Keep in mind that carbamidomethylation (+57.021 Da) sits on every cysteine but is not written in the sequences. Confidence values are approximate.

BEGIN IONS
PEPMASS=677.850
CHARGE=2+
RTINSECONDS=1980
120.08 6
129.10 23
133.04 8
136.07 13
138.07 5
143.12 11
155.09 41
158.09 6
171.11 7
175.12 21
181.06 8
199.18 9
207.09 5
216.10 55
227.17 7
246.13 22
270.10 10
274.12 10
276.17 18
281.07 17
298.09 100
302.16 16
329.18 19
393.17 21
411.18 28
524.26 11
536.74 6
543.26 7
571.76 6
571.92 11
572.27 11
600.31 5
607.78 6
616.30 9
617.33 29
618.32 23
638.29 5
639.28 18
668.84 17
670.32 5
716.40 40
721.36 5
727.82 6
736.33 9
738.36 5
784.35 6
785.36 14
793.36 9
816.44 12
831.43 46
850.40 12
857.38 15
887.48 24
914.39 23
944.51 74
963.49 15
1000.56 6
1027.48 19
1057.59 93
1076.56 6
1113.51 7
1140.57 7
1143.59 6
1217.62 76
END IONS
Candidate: HCILDVSGNAIR
Estimated probability: 99%
Modified residues: only the fixed ones | Chemical formula: C56H95N19O18S | Bond coverage: 7 of 11 | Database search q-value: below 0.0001 | Measured neutral mass: 1353.685 Da
Fragment ions:
298.09 → b2
1057.59 → y10
1217.62 → y11
944.51 → y9
831.43 → y8
716.40 → y7
617.33 → y6
411.18 → b3
246.13 → internal CI-28
175.12 → y1
393.17 → b3-18
639.28 → b5
668.84 → precursor-18^2
524.26 → b4
274.12 → internal CI
270.10 → a2
199.18 → internal IL-28
133.04 → imm(C(cam))
227.17 → internal IL
158.09 → y1-17
738.36 → b6
600.31 → y6-17

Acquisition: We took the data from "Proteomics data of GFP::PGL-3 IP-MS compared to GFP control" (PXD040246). Source organism: Caenorhabditis elegans. Experimental condition: material: embryos; treatment: heat stress (26 °C); extract: GFP-Trap immunoprecipitation. The protease used was trypsin. These are HCD spectra acquired on Orbitrap Exploris 480.